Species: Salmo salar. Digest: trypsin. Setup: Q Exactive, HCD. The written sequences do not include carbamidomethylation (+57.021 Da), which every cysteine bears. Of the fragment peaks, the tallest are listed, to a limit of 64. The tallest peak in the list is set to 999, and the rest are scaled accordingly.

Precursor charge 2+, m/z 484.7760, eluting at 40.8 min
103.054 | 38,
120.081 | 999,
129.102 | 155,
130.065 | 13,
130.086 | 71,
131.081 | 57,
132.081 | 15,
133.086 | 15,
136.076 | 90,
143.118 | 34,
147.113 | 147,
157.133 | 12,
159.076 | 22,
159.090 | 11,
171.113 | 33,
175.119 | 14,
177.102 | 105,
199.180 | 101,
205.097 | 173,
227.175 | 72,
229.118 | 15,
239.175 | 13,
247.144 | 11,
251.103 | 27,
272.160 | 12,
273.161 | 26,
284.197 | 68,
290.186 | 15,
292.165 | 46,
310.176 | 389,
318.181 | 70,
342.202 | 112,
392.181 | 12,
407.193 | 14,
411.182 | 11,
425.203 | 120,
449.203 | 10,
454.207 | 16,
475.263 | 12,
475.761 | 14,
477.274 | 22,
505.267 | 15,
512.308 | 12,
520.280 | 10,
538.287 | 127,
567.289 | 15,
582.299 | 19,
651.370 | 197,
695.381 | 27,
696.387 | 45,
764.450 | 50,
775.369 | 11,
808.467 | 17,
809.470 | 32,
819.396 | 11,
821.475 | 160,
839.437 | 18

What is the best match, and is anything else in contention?
FGILLDYK (prob. 99%)

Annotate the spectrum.
120.081,F immonium
129.102,y1-H2O
130.086,y1-NH3
136.076,Y immonium
143.118,int(GI-CO)
147.113,y1
171.113,int(GI)
177.102,a2
199.180,int(IL-CO)
205.097,b2
227.175,int(IL)
229.118,int(LD)
284.197,int(GIL)
290.186,a3
292.165,y2-H2O
310.176,y2
318.181,b3
342.202,int(LLD)
392.181,int(LDY)
407.193,y3-H2O
425.203,y3
505.267,int(LLDY)
520.280,y4-H2O
538.287,y4
651.370,y5
764.450,y6
821.475,y7

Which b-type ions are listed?
b2 and b3.

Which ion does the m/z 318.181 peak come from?
The peak at m/z 318.181 is b3: the first 3 residues (FGI), charge 1+.

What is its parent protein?
Leucine-rich repeat-containing protein DDB_G0290503 isoform X1 (LOC106569441, A0ABM3CUI0), residues 2259 to 2266.

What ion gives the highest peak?
For m/z 120.081, the assignment is F immonium: the immonium ion of phenylalanine.